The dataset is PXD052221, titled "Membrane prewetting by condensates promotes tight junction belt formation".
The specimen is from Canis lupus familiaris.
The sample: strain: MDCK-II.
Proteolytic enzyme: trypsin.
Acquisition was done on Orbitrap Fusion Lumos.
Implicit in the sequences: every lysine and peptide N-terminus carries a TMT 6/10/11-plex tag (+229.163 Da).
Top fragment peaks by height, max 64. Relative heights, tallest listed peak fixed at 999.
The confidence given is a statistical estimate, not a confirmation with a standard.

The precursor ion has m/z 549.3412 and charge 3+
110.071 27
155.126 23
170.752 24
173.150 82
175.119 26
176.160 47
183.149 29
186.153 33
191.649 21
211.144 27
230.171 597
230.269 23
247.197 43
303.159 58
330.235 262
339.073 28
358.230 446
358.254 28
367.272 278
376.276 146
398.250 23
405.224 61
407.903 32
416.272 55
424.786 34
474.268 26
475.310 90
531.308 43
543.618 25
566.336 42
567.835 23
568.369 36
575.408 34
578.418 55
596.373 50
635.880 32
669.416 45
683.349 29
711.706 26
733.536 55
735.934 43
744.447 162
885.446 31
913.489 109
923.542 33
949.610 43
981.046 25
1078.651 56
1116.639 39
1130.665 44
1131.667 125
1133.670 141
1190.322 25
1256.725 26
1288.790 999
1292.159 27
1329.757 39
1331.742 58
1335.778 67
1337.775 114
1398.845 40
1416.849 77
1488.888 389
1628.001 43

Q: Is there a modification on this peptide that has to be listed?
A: Modifications to report: none.

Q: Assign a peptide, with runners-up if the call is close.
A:
1. QPLETDKK	very strong, 99%

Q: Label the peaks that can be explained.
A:
internal PL-CO 183.149
internal PL 211.144
whole tag 230.171
a1+ 330.235
b1+ 358.230
y2++ 367.272
y1+ 376.276
y3-NH3++ 416.272
y3++ 424.786
y4++ 475.310
b3+ 568.369
y6++ 596.373
b7++ 635.880
y2+ 733.536
b6+ 913.489
y4+ 949.610
y5+ 1078.651
y7+ 1288.790

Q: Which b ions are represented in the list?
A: b1, b3, b6 and b7.

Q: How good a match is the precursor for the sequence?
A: The calculated m/z is 549.3412, so the error is -0.1 ppm.

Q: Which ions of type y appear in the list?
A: y1, y2, y3, y4, y5, y6 and y7.